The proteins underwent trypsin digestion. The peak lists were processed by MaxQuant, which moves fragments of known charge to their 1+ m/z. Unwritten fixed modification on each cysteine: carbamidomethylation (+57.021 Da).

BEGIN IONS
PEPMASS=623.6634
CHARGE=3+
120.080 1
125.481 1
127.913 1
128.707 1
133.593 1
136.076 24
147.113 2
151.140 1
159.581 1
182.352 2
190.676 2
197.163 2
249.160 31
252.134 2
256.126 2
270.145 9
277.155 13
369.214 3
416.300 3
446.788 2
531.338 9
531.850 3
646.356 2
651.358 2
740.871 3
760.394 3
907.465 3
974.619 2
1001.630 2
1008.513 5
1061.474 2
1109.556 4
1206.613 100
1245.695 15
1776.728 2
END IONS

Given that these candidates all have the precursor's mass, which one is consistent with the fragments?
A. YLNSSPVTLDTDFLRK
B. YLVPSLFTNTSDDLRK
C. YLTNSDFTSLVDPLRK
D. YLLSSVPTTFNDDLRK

Option D.

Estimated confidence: 99%
Labelled peaks: 120.080 -> imm F, 136.076 -> imm Y, 147.113 -> y1, 249.160 -> a2, 277.155 -> b2, 416.300 -> y3, 646.356 -> y5, 760.394 -> y6, 907.465 -> y7, 1008.513 -> y8, 1109.556 -> y9, 1206.613 -> y10